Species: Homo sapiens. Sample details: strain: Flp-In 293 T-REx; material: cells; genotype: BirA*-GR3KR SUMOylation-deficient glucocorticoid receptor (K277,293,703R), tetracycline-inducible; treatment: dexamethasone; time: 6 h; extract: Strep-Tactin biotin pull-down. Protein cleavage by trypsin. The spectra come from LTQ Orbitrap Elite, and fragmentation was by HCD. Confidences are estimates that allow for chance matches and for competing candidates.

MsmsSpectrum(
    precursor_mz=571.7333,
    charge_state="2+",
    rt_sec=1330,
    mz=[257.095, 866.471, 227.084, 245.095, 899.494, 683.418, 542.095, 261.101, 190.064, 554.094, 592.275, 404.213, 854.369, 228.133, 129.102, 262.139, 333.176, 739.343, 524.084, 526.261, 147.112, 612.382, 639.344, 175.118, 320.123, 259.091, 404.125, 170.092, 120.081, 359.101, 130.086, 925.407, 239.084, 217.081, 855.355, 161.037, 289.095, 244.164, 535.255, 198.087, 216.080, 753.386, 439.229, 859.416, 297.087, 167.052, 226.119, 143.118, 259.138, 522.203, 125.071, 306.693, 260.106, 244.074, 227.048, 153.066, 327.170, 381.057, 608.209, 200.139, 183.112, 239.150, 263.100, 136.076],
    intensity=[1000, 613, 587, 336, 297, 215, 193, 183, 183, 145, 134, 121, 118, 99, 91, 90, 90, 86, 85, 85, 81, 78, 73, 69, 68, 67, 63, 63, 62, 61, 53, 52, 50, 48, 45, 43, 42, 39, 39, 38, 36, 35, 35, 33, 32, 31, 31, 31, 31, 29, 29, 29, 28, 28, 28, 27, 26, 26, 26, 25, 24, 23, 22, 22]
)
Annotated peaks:
| m/z | ion |
|---|---|
| 147.11 | y(1) |
| 262.14 | y(2) |
| 333.18 | y(3) |
| 404.21 | y(4) |
| 535.26 | y(5) |
| 592.28 | y(6) |
| 739.34 | y(7) |
| 854.37 | y(8) |
| 925.41 | y(9) |
| 289.10 | b(2) |
| 404.13 | b(3) |
| 608.21 | b(5) |
| 129.10 | y(1)-H2O |
| 130.09 | y(1)-NH3 |
| 190.06 | a(1) |
| 261.10 | a(2) |
| 260.11 | internal GMA |
| 320.12 | internal DFG |
| 120.08 | immonium F |
Peptide matches:
1. [Carbamidomethyl]-C[Carbamidomethyl]ADFGMAADK (moderate)